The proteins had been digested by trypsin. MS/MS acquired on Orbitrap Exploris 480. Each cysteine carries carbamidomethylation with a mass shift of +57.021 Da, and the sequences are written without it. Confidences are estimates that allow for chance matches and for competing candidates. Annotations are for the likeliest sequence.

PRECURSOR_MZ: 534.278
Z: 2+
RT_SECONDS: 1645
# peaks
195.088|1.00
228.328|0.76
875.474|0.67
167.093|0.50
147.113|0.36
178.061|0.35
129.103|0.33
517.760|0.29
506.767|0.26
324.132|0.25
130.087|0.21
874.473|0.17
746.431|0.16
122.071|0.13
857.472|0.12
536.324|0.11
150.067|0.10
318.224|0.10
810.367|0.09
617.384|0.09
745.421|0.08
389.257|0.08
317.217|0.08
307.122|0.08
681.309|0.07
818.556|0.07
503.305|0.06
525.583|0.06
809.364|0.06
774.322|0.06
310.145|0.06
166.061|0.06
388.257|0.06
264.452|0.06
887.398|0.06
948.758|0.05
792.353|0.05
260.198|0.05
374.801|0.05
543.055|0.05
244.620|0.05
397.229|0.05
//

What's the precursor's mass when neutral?
1066.541 Da = 2 × (m/z − 1.00728).

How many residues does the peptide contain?
It contains 10 residues.

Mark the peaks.
- 129.10: y1-H2O+
- 130.09: y1-NH3+
- 147.11: y1+
- 167.09: a2+
- 195.09: b2+
- 260.20: y2+
- 317.22: y3+
- 324.13: b3+
- 388.26: y4+

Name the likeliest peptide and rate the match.
GHEELNAGLK - firm

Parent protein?
Porin (porB_2, A0AAX2J0L4), residues 57 to 66.

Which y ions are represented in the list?
y1, y2, y3 and y4.

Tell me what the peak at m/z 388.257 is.
m/z 388.257 is labelled y4+, which refers to the last 4 residues (AGLK), charge 1+.